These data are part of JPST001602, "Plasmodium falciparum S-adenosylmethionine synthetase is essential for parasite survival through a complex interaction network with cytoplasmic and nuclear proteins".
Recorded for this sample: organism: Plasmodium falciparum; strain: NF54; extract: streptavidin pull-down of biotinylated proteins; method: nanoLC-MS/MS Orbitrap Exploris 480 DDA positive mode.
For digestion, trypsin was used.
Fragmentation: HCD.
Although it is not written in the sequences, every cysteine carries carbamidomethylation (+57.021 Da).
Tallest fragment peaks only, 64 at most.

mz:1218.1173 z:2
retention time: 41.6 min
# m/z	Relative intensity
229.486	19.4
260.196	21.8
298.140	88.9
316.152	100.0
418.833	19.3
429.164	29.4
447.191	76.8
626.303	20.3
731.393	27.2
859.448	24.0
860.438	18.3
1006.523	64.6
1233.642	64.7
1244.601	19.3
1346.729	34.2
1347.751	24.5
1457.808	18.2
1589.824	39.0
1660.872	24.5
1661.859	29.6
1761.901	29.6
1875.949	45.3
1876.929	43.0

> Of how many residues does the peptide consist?
Residue count: 21.

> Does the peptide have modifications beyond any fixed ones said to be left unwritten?
No modification to report.

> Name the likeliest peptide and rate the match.
DSIMINTADQLNLFQNEDIIK - 0.99

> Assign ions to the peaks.
260.196,y2+
731.393,y6+
859.448,y7+
1006.523,y8+
1233.642,y10+
1346.729,y11+
1589.824,y13+
1660.872,y14+
1761.901,y15+
1875.949,y16+
316.152,b3+
447.191,b4+
298.140,b3-H2O+

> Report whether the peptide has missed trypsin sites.
It has none.